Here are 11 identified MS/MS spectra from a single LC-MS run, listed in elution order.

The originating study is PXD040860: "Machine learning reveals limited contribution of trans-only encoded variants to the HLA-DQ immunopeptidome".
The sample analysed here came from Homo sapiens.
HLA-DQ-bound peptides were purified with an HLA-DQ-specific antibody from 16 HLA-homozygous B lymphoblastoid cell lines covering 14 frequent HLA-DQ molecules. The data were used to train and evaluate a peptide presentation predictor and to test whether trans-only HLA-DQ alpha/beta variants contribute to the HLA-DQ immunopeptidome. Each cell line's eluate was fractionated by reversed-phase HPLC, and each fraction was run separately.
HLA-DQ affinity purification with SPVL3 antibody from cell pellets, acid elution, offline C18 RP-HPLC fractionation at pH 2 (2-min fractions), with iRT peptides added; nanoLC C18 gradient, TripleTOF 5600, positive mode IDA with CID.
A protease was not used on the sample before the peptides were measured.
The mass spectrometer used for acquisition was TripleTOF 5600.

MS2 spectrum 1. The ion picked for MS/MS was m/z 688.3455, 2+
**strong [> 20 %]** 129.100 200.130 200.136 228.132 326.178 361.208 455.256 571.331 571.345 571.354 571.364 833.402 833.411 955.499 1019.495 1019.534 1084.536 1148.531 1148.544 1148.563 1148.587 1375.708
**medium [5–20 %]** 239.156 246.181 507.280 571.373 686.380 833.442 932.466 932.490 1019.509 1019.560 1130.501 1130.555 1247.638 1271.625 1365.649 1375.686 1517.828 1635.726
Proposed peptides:
  NIESVM[Oxidation]DPIDVK, probability 99%
Precursor error: +4.6 ppm
Matched intensity: 41%
Backbone bonds with an ion: 8 of 11
Annotated peaks: 200.136 is a2; 228.132 is b2; 129.100 is y1-18; 955.499 is y9-64; 1148.544 is y10; 361.208 is y3; 571.345 is y5; 833.411 is y7; 246.181 is y2; 686.380 is y6; 1375.686 is precursor; 1130.555 is y10-18; 1019.509 is y9; 1130.501 is b10; 932.466 is y8

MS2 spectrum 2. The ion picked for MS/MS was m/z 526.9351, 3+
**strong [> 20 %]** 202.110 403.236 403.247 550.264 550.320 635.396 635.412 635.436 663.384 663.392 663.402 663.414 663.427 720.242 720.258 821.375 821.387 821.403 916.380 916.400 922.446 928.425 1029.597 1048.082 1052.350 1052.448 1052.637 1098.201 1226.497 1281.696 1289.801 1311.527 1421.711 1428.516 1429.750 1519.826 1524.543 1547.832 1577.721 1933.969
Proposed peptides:
  FVRFIPVTDHSM[Oxidation]N, probability 90%
Precursor error: +11.0 ppm
Matched intensity: 19%
Backbone bonds with an ion: 4 of 12
Taxon: Homo sapiens
Annotated peaks: 635.412 is a5; 720.258 is y6; 1429.750 is b12-17; 663.402 is b5; 550.320 is b4; 403.247 is b3; 1281.696 is b11-18; 916.380 is y8

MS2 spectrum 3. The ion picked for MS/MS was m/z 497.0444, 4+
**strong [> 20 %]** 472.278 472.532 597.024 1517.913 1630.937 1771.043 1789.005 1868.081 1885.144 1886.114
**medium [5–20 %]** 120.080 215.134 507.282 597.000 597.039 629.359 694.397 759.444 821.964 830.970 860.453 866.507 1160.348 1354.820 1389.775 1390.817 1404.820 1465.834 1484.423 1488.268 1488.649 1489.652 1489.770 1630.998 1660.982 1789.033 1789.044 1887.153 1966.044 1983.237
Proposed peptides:
  VPGTLLLFRKRWQNEK, probability 90%
Precursor error: +5.8 ppm
Matched intensity: 50%
Backbone bonds with an ion: 7 of 15
Taxon: Homo sapiens
Annotated peaks: 472.278 is y15^4+; 1886.114 is y15; 472.532 is y15^4+ isotope; 1517.913 is y11; 1868.081 is y15-18; 1630.937 is y12; 1771.043 is y14-18; 597.024 is y14^3+; 629.359 is y15^3+; 1789.033 is y14; 1404.820 is y10; 694.397 is y10-17^2+; 120.080 is immonium F; 759.444 is y11^2+; 866.507 is y13^2+; 860.453 is y6

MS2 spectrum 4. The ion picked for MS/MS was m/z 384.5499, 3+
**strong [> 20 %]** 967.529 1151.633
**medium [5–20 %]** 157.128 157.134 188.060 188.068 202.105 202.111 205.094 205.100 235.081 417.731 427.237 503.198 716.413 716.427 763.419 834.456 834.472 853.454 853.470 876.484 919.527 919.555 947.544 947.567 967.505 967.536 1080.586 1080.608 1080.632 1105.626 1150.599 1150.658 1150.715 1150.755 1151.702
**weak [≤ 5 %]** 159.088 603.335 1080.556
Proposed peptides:
  ALNHLREIW, probability 99%
Precursor error: +2.7 ppm
Matched intensity: 48%
Backbone bonds with an ion: 7 of 8
Taxon: Homo sapiens
Annotated peaks: 1151.633 is precursor; 967.505 is y7; 947.544 is b8; 1080.586 is y8; 716.413 is y5; 919.555 is a8; 417.731 is b7^2+; 157.134 is a2; 853.470 is y6; 205.100 is y1; 834.456 is b7; 427.237 is y6^2+; 603.335 is y4

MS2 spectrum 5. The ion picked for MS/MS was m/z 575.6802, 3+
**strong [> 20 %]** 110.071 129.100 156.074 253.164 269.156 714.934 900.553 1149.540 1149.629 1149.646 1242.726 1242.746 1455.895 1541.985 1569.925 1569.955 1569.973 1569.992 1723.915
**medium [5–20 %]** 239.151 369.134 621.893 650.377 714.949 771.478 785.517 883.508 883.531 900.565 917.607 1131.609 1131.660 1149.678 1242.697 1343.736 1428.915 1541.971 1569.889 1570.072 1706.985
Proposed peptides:
  IRLVFRDVKDTILH, probability 90%
Precursor error: +5.2 ppm
Matched intensity: 37%
Backbone bonds with an ion: 6 of 13
Taxon: Homo sapiens
Annotated peaks: 156.074 is y1; 110.071 is immonium H; 1242.726 is b10; 1569.955 is b13; 900.553 is b7; 253.164 is b2-17; 269.156 is y2; 621.893 is b10^2+; 1541.971 is a13; 785.517 is b6; 1343.736 is b11; 883.508 is b7-17

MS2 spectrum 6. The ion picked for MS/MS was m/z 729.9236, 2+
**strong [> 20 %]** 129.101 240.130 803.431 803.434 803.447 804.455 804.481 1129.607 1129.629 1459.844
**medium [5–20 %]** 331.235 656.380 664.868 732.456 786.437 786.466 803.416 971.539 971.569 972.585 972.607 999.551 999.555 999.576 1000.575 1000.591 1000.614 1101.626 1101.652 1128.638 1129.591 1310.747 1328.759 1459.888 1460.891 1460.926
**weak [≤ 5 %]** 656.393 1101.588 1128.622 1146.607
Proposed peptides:
  LFRGTLDPVEKAL, probability 90%
Precursor error: +5.8 ppm
Matched intensity: 21%
Backbone bonds with an ion: 3 of 12
Taxon: Homo sapiens
Annotated peaks: 803.447 is b7; 1328.759 is y12-17; 1310.747 is b12-17; 331.235 is y3; 999.555 is b9; 1000.575 is b9 isotope; 786.437 is b7-17; 664.868 is y12-17^2+; 971.569 is a9; 656.393 is y6; 1128.622 is b10

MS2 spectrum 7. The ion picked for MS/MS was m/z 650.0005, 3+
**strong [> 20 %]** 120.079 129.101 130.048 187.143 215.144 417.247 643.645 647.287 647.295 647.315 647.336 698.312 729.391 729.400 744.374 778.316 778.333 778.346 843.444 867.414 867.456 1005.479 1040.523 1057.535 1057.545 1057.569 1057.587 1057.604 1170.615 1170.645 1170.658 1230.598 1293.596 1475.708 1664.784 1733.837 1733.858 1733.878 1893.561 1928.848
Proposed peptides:
  TIVLRGSTDNLMDDIER, probability 90%
Precursor error: +3.3 ppm
Matched intensity: 33%
Backbone bonds with an ion: 6 of 16
Taxon: Homo sapiens
Annotated peaks: 778.346 is y6; 187.143 is a2; 1057.569 is b10; 1733.858 is y15; 1170.645 is b11; 215.144 is b2; 647.295 is y5; 867.414 is y15^2+; 1040.523 is b10-17; 1005.479 is y8; 417.247 is y3

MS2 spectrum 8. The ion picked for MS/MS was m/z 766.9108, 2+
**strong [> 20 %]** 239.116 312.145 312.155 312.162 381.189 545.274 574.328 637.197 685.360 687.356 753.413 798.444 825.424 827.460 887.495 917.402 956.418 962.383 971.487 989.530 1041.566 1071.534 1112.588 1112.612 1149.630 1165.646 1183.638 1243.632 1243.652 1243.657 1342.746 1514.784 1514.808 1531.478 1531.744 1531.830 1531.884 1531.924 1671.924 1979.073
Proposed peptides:
  LTDLNQIKDAMVAT, probability 90%
Precursor error: +10.1 ppm
Matched intensity: 17%
Backbone bonds with an ion: 6 of 13
Taxon: Homo sapiens
Annotated peaks: 1243.632 is b11; 1112.588 is b10; 312.155 is b3-18; 685.360 is b6; 1342.746 is b12; 1041.566 is b9; 798.444 is b7

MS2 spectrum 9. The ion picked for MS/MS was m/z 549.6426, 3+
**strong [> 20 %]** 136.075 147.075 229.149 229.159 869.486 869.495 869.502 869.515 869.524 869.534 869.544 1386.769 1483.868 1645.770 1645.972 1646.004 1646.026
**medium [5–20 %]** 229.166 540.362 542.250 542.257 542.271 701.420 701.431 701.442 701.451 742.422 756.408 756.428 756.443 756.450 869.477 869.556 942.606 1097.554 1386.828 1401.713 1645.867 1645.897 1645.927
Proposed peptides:
  YPSLEDLKVDKVIQ, probability 90%
Precursor error: +8.1 ppm
Matched intensity: 14%
Backbone bonds with an ion: 5 of 13
Taxon: Homo sapiens
Annotated peaks: 136.075 is immonium Y; 1483.868 is y13; 1386.769 is y12; 147.075 is y1; 742.422 is y13^2+; 942.606 is y8; 701.420 is y6

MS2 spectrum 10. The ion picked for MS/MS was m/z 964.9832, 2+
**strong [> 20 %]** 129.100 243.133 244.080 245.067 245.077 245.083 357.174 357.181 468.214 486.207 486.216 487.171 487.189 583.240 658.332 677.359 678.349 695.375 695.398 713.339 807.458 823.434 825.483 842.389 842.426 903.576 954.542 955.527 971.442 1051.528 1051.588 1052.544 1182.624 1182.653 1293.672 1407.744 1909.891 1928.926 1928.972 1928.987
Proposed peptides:
  QVKIDQIEDLQDQLED, probability 90%
Precursor error: +7.5 ppm
Matched intensity: 41%
Backbone bonds with an ion: 4 of 15
Taxon: Homo sapiens
Annotated peaks: 487.189 is y4-17; 1052.544 is b9-17; 1407.744 is b12-18; 245.077 is y2-18; 1928.926 is precursor; 695.375 is b6-17; 1051.528 is b9-18; 842.389 is y7-18; 357.174 is IDQ internal; 825.483 is b7; 713.339 is b12^2+; 954.542 is b8; 1293.672 is b11-17; 807.458 is b7-18; 1182.624 is b10; 486.216 is y4-18

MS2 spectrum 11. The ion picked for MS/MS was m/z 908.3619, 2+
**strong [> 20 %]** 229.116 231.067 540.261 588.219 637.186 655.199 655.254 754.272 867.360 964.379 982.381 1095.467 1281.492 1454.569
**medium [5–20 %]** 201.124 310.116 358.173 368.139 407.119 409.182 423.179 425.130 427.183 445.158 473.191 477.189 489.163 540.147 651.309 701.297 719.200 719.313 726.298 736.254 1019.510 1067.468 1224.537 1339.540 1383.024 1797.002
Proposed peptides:
  DGHDDDVIDIEDDLDD, probability 99%
Precursor error: +6.9 ppm
Matched intensity: 68%
Backbone bonds with an ion: 8 of 15
Taxon: Homo sapiens
Annotated peaks: 982.381 is b9; 754.272 is b7; 867.360 is b8; 655.199 is b6; 1454.569 is b13; 1095.467 is b10; 637.186 is b6-18; 229.116 is ID internal; 964.379 is b9-18; 231.067 is y2-18; 736.254 is b7-18; 445.158 is DDDV internal; 201.124 is ID-28 internal; 310.116 is b3; 1339.540 is b12; 473.191 is DIED internal; 477.189 is y4; 1067.468 is a10